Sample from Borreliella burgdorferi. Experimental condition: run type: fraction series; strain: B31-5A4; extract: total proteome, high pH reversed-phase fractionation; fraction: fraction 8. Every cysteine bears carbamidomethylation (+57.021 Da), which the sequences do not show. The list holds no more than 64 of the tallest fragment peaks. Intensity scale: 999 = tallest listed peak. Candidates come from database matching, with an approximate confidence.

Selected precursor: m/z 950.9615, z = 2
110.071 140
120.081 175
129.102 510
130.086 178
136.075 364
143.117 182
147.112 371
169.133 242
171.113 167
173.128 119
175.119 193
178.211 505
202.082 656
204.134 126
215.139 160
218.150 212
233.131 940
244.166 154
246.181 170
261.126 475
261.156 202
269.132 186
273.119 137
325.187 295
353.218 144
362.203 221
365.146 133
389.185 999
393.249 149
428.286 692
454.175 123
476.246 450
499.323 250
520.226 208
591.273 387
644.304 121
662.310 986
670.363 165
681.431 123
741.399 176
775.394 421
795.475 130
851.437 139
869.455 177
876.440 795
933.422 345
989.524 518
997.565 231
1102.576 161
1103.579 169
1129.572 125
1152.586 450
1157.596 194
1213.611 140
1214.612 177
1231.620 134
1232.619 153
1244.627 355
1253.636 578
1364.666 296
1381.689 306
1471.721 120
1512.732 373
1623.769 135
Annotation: 147.112 y1 | 204.134 y2 | 261.156 y3 | 362.203 y4 | 476.246 y5 | 591.273 y6 | 662.310 y7 | 775.394 y8 | 876.440 y9 | 989.524 y10 | 1152.586 y11 | 1253.636 y12 | 1381.689 y13 | 1512.732 y14 | 261.126 b2 | 389.185 b3 | 520.226 b4 | 129.102 y1-18 | 130.086 y1-17 | 644.304 y7-18 | 1364.666 y13-17 | 325.187 b3-64 | 233.131 a2 | 215.139 int LT | 273.119 int NTG | 136.075 imm Y
Top candidate: M[Oxidation]IQMQTYLTIADNTGGK
Est. probability: 0.99
Modified residues: oxidation on M1
Chemical formula: C80H133N21O28S2
Theoretical neutral mass: 1899.9070 Da
Bond coverage: 15 of 16
Precursor neutral mass: 1899.908 Da
Order taken from the database: M1-I2